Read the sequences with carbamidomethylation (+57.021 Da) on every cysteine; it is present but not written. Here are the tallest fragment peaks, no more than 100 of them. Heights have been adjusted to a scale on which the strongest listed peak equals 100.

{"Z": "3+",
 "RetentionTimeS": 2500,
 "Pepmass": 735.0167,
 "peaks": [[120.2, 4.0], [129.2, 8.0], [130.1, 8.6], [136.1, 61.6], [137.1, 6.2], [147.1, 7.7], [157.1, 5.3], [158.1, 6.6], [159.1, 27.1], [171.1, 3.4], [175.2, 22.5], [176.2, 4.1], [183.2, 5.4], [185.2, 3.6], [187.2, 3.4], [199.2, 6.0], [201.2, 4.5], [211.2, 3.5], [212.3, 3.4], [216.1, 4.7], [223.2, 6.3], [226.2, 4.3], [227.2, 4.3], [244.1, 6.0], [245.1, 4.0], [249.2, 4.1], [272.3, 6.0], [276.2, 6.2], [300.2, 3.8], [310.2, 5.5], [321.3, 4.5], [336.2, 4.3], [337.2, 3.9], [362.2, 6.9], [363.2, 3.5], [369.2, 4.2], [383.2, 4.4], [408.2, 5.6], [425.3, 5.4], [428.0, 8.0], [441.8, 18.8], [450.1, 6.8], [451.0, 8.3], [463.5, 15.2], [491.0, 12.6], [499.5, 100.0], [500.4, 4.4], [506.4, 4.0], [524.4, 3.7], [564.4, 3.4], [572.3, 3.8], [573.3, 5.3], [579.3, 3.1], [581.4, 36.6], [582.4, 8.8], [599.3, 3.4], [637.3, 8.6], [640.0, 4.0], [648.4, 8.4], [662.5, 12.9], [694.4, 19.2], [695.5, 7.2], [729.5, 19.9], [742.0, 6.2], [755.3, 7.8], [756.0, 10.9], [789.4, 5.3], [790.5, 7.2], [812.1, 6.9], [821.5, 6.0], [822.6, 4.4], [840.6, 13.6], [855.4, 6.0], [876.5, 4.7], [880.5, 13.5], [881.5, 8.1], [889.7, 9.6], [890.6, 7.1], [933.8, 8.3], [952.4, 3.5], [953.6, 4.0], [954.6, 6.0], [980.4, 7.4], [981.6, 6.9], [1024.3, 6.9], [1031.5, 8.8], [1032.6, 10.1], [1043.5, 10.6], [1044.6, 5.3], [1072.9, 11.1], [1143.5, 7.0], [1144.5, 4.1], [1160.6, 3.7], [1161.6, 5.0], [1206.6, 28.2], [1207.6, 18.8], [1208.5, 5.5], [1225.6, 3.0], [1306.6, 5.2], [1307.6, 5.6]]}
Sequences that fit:
- RYNRYEDYYWIGVSYR [99%]
Elemental formula: C103H139N27O28; Monoisotopic mass: 2202.0283 Da; Error: -0.0 ppm; Intensity explained: 53%; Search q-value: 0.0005; Neutral mass: 2202.028 Da; Order not shown by the fragments: R1-E6, S14-Y15
Ions assigned:
175.2 → y1
425.3 → y3
524.4 → y4
581.4 → y5
694.4 → y6
880.5 → y7
1043.5 → y8
1206.6 → y9
441.8 → b6^2+
499.5 → b7^2+
1160.6 → b8
662.5 → b9^2+
755.3 → b10^2+
812.1 → b11^2+
840.6 → b12^2+
157.1 → y1-18
158.1 → y1-17
408.2 → y3-17
573.3 → b4-17
980.4 → b7-17
129.2 → a1
933.8 → b14^2+ or y14-18^2+
136.1 → immonium Y
159.1 → immonium W
582.4 → y5 13C
695.5 → y6 13C
881.5 → y7 13C
1044.6 → y8 13C
1207.6 → y9 13C

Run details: In terms of species, the sample is from Flavobacterium sp. 316. The study asks how rhizosphere Flavobacterium acquire phosphorus. The model strain Flavobacterium johnsoniae DSM2064 was grown in triplicate cultures in minimal medium with replete or deplete phosphate, and proteins were analysed by label-free shotgun proteomics. Recorded for this sample: strain: DSM2064 (UW101); treatment: phosphate replete; dose: 1.4 mM KH2PO4; medium: Minimal A medium with glucose. Digestion: trypsin. The mass spectrometer was Orbitrap Fusion ETD. Fragment masses are of low resolution, good to about 0.5 m/z.